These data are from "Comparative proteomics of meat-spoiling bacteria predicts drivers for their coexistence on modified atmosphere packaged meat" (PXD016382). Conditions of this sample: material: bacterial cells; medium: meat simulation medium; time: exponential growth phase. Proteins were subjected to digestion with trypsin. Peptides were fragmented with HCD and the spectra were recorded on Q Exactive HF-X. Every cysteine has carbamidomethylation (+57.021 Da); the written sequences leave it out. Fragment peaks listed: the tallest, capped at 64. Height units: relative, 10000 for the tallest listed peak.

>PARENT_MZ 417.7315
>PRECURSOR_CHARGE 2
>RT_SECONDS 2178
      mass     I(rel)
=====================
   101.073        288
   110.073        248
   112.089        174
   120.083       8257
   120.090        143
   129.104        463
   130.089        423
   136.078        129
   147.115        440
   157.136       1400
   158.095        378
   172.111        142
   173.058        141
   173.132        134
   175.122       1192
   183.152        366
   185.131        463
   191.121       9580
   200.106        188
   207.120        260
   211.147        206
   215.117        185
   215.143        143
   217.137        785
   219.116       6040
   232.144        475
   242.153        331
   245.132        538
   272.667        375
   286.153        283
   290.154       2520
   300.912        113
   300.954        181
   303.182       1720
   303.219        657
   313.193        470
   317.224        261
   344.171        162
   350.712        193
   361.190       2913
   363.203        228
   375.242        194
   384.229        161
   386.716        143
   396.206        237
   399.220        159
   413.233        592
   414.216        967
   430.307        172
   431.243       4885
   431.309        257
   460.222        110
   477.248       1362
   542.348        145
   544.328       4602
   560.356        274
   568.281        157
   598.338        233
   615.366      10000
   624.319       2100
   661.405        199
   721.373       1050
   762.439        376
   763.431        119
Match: LPFNTSR
Probability correct: 0.99
Modified residues: none; Theoretical neutral mass: 833.4396 Da; Explained intensity: 25%; Bonds covered: 5 of 6; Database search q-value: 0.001; Protein's organism: Brochothrix thermosphacta; Observed mass: 833.448 Da; Residues whose order the peaks leave open: T5-S6
Fragment annotation: 175.122 y1, 363.203 y3, 477.248 y4, 624.319 y5, 721.373 y6, 361.190 y6++, 211.147 b2, 158.095 y1-NH3, 460.222 y4-NH3, 183.152 a2, 112.089 imm(R-NH3), 120.083 imm(F)